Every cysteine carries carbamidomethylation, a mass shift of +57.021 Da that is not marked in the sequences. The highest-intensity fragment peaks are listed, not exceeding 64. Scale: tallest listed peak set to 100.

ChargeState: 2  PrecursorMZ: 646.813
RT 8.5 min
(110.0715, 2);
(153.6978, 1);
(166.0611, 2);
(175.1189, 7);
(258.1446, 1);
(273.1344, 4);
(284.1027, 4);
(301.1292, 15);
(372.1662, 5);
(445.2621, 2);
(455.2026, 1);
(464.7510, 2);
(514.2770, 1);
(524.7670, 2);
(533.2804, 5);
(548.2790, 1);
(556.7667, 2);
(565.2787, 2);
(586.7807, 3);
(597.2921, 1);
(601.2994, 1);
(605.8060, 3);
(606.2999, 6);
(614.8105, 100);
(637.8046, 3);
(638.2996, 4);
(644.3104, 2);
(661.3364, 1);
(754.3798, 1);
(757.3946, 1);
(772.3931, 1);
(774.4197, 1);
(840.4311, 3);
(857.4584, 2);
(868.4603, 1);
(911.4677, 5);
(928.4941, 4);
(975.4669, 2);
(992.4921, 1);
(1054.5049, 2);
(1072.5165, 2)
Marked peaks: {"prec-CH4SO++": 614.8105, "b2": 301.1292, "y1": 175.1189, "y9-CH4SO++": 533.2804, "b3": 372.1662, "prec-NH3++": 638.2996, "y8-CH4SO": 928.4941, "a2": 273.1344, "prec-H2O++": 637.8046, "y3": 445.2621, "b9-CH4SO": 1054.5049, "y8-NH3": 975.4669, "y5-NH3": 644.3104, "y7-CH4SO": 857.4584, "imm(H)": 110.0715, "y9-NH3++": 556.7667, "y9++": 565.2787, "b4-CH4SO": 455.2026, "y5": 661.3364, "y6-NH3": 757.3946, "y8": 992.4921, "y6": 774.4197}
Plausible peptides:
1. YHAM[Oxidation]ISENRR (prob. 0.99)
Explained intensity: 79%; Cleavages seen: 7 of 9; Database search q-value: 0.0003; Source protein: Coiled-coil domain-containing protein 127 (CCDC127, Q96BQ5); Position in protein: 74-83; Taxon: Homo sapiens; Observed mass: 1291.611 Da

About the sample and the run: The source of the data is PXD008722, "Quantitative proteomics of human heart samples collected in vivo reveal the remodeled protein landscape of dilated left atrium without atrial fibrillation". Sampled organism(s): Homo sapiens. Conditions of this sample: material: right atrium biopsy; clinical group: mitral valve regurgitation; fraction: 11. Peptides were generated by digestion with trypsin. The instrument was Q Exactive, and the fragmentation method was HCD.